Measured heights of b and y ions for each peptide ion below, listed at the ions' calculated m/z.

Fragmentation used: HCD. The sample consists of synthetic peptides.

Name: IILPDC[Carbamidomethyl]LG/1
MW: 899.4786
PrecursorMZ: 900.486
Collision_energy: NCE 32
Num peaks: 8
227.175 32 b2
340.259 4 b3
349.154 19 y3
464.181 3 y4
561.234 100 y5
674.318 32 y6
712.370 5 b6
825.454 2 b7

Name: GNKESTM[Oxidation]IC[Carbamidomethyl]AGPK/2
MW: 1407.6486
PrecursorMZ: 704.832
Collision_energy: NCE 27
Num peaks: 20
172.072 5 b2
244.166 17 y2
300.167 25 b3
301.187 23 y3
372.224 14 y4
429.209 59 b4
516.241 20 b5
532.255 34 y5
617.289 7 b6
619.299 100 y11++
645.339 18 y6
676.321 19 y12++
792.374 17 y7
877.408 9 b8
893.422 29 y8
980.454 97 y9
1108.476 7 b10
1109.497 96 y10
1165.498 6 b11
1237.592 8 y11

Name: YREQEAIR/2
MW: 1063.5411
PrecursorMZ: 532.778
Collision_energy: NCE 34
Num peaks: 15
175.119 100 y1
288.203 6 y2
320.172 14 b2
353.661 8 b5++
359.240 43 y3
389.180 9 b6++
449.214 10 b3
451.246 12 y7++
488.283 14 y4
577.273 7 b4
616.341 27 y5
706.315 45 b5
745.384 70 y6
777.353 62 b6
890.437 39 b7

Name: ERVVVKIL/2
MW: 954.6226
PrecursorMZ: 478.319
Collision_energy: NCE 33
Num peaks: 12
132.102 4 y1
245.186 18 y2
286.151 3 b2
356.229 3 b6++
373.281 4 y3
385.219 2 b3
412.771 55 b7++
413.797 2 y7++
484.288 15 b4
583.356 62 b5
711.451 100 b6
824.535 4 b7

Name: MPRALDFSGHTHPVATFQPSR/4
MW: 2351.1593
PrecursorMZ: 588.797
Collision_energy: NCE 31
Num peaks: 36
175.119 16 y1
180.106 12 y3++
244.135 3 y4++
262.151 3 y2
359.204 100 y3
385.202 17 b3
450.884 3 b12+++
487.262 30 y4
501.772 14 y9++
507.923 10 y14+++
516.258 16 b14+++
539.937 12 b15+++
556.769 9 b10++
573.619 2 b16+++
607.293 19 b11++
634.331 32 y5
675.822 76 b12++
684.350 47 b6
689.355 12 y12++
717.865 8 y13++
724.349 3 b13++
735.378 38 y6
741.047 8 y20+++
761.381 12 y14++
773.883 11 b14++
806.416 82 y7
809.401 26 b15++
831.418 10 b7
834.916 12 y15++
859.925 5 b16++
905.484 5 y8
933.459 8 b17++
975.472 12 b9
1002.537 23 y9
1213.578 6 b11
1350.637 5 b12